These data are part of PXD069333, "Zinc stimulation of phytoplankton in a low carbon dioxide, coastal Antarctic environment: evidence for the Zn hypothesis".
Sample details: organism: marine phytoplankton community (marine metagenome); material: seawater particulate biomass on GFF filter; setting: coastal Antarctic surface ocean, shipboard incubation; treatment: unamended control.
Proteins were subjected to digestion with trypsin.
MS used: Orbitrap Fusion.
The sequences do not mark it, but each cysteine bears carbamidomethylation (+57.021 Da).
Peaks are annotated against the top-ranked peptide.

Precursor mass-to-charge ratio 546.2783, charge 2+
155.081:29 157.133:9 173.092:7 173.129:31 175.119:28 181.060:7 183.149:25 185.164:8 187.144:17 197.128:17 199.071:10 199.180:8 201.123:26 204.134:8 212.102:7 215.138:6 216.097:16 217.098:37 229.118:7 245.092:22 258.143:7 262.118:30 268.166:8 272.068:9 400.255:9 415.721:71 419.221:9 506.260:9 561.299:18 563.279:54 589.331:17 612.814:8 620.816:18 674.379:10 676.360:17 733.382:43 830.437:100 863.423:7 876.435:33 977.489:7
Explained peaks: [(155.08, "PG internal"), (204.13, "y2"), (212.10, "NP internal"), (216.10, "GGT internal"), (245.09, "b2-NH3"), (258.14, "LGS internal"), (262.12, "b2"), (268.17, "PGL internal"), (415.72, "y10^2"), (419.22, "y5"), (506.26, "y6"), (563.28, "y7"), (676.36, "y8"), (733.38, "y9"), (830.44, "y10")]
Peptide call: FNPGLGSGGTGK
Chance of being right: 99%
Formula: C47H74N14O16; Calculated mass: 1090.5407 Da; Error: +1.2 ppm; Share of listed intensity explained: 53%; Bonds covered: 7 of 11; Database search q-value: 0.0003; Order taken from the database: F1-N2, G8-T10, G11-K12